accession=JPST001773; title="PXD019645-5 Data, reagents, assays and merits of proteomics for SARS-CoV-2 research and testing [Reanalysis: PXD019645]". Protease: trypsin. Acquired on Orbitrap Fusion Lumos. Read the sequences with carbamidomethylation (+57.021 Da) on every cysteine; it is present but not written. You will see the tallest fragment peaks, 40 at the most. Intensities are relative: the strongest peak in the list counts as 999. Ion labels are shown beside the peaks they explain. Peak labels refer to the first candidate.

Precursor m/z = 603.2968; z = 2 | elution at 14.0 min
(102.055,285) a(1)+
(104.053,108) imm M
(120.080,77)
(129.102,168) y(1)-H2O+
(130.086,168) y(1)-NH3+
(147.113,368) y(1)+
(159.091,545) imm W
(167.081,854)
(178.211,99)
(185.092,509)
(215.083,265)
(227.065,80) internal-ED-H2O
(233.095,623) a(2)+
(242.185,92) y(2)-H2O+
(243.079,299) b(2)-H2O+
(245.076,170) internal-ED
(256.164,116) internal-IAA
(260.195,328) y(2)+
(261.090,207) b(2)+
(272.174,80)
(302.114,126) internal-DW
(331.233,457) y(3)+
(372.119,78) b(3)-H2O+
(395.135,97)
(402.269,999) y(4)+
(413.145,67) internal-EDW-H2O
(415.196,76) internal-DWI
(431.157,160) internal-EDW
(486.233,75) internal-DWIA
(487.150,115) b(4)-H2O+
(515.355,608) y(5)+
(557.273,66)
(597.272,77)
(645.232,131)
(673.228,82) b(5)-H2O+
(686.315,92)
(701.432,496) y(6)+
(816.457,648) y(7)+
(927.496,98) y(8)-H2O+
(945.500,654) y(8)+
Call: EMEDWIAALK (confidence 99%)
Formula: C54H84N12O17S
Intensity explained: 78%
Backbone bonds with an ion: 8 of 9
Neutral mass: 1204.579 Da